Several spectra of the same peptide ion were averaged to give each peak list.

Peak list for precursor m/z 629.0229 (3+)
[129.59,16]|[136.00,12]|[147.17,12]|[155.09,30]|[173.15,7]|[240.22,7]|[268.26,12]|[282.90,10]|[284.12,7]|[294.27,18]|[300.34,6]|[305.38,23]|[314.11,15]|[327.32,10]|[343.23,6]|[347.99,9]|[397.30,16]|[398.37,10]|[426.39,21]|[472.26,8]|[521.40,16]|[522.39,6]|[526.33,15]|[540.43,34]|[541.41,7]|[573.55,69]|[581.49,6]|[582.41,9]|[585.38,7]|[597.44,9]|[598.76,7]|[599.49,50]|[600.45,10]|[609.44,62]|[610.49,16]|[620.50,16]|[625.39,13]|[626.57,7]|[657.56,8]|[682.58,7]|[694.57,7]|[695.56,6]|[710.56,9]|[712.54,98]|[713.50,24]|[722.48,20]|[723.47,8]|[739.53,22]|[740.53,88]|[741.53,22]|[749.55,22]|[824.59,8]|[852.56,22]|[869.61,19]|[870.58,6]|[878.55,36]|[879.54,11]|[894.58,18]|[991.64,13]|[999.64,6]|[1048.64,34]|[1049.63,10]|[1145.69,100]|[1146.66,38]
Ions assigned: b2²⁺ = 136.00 | y1 = 147.17 | y2 = 294.27 | b3 = 327.32 | b4 = 426.39 | y4 = 521.40 | b5 = 540.43 | b5 M+1 = 541.41 | y10²⁺ = 573.55 | a6 = 599.49 | b6-H2O = 609.44 | b6-H2O M+1 = 610.49 | y5 = 620.50 | a7 = 712.54 | b7-H2O = 722.48 | b7 = 740.53 | b7 M+1 = 741.53 | y6 = 749.55 | y7 = 878.55 | y7 M+1 = 879.54 | b9 = 894.58 | y8 = 991.64 | y9 = 1048.64 | y9 M+1 = 1049.63 | y10 = 1145.69 | y10 M+1 = 1146.66
Sequence: RIGVNSIPGIEEVNIFK
Confidence in the match: high
PTMs: none | Formula: C85H141N23O25 | Bond coverage: 13 of 16 | Order taken from the database: R1-I2, S6-I7, N14-I15

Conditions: Organism of origin: Zea mays. Ions fragmented via HCD. Fragment m/z values are accurate only to about 0.5.